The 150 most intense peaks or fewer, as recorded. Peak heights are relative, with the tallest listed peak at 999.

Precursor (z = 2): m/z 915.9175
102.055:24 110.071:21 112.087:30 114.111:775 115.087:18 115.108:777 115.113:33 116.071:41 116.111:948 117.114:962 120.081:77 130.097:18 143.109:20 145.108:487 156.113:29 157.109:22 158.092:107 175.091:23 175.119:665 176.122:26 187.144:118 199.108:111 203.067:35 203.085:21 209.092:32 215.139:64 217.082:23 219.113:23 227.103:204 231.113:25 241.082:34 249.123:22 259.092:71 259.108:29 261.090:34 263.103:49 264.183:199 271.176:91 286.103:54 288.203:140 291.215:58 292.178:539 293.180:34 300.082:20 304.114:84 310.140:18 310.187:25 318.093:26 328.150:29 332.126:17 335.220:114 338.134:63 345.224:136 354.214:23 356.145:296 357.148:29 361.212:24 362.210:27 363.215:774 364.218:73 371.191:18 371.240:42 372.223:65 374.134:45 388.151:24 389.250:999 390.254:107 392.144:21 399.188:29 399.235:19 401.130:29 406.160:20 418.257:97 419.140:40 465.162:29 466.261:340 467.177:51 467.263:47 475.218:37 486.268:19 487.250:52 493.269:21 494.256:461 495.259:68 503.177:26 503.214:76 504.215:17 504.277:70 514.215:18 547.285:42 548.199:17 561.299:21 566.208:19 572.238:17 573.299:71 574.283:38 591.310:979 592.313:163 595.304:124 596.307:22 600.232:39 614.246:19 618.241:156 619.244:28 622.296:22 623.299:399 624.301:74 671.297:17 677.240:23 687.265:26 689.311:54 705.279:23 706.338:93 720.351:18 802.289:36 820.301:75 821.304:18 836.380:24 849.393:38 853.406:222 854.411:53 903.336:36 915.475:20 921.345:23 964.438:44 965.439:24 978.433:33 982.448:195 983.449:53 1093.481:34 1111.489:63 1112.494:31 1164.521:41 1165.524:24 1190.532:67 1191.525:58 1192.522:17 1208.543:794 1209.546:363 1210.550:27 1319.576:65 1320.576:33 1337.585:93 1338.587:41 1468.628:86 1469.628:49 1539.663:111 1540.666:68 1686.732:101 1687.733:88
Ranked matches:
1. [+144.1021]-FAMEPEEFDSDTLR (99%)
PTMs: an iTRAQ 4-plex tag on the N-terminus | Molecular formula: C77[13C]3H119N18[15N]O28S | Calculated monoisotopic mass: 1829.8264 Da | Error: -3.2 ppm | Cleavages seen: 13 of 13 | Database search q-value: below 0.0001 | Neutral mass: 1829.820 Da | Order not fixed by the main ion series: none
Marked peaks: y1 at 175.119; y2 at 288.203; y3 at 389.250; y4 at 504.277; y5 at 591.310; y6 at 706.338; y7 at 853.406; y8 at 982.448; y9 at 1111.489; y10 at 1208.543; y11 at 1337.585; y12 at 1468.628; y13 at 1539.663; b1 at 292.178; b2 at 363.215; b3 at 494.256; b4 at 623.299; b5 at 720.351; b6 at 849.393; b7 at 978.433; y1-H2O at 157.109; y1-NH3 at 158.092; y2-NH3 at 271.176; y3-H2O at 371.240; y3-NH3 at 372.223; y4-H2O at 486.268; y4-NH3 at 487.250; y5-H2O at 573.299; y5-NH3 at 574.283; y6-NH3 at 689.311; y7-NH3 at 836.380; y8-H2O at 964.438; y9-H2O at 1093.481; y10-H2O at 1190.532; y11-H2O at 1319.576; a1 at 264.183; a2 at 335.220; a3 at 466.261; a4 at 595.304; internal-AM-CO at 175.091; internal-TL-CO at 187.144; internal-EP-CO at 199.108; internal-DS at 203.067; internal-AM at 203.085; internal-EP-H2O at 209.092; internal-TL at 215.139; internal-DT at 217.082; internal-EP at 227.103; internal-EE-H2O at 241.082; internal-EE at 259.092; internal-ME at 261.090; internal-FD at 263.103; internal-SDT-H2O at 286.103; internal-DSD-H2O at 300.082; internal-SDT at 304.114; internal-DSD at 318.093; internal-AME at 332.126; internal-EPE-H2O at 338.134; internal-EPE at 356.145; internal-EFD-H2O at 374.134; internal-EEF-H2O at 388.151; internal-EFD at 392.144; internal-EEF at 406.160; internal-DSDT at 419.140; internal-FDSD at 465.162; internal-PEEF at 503.214; internal-PEEFD at 618.241; immonium E at 102.055; immonium R-NH3 at 112.087; immonium F at 120.081; tag ion at 145.108; reporter ion at 114.111; reporter ion at 115.108; reporter ion at 115.113; reporter ion at 116.111; reporter ion at 117.114; y1 iso1 at 176.122; b1 iso1 at 293.180; internal-EPE iso1 at 357.148; b2 iso1 at 364.218; y3 iso1 at 390.254; a3 iso1 at 467.263; b3 iso1 at 495.259; internal-PEEF iso1 at 504.215; y5 iso1 at 592.313; a4 iso1 at 596.307; internal-PEEFD iso1 at 619.244; b4 iso1 at 624.301; y7 iso1 at 854.411; y8-H2O iso1 at 965.439; y8 iso1 at 983.449; y9 iso1 at 1112.494; y10-H2O iso1 at 1191.525; y10-H2O iso2 at 1192.522; y10 iso1 at 1209.546; y10 iso2 at 1210.550; y11-H2O iso1 at 1320.576; y11 iso1 at 1338.587; y12 iso1 at 1469.628; y13 iso1 at 1540.666

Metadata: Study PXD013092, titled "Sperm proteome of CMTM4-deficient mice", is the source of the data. The biological source of the sample is Mus musculus. Recorded for this sample: material: sperm; itraq mix: Cmtm4 knockout and wild type. Digestion of the proteins employed trypsin. Acquired on Q Exactive.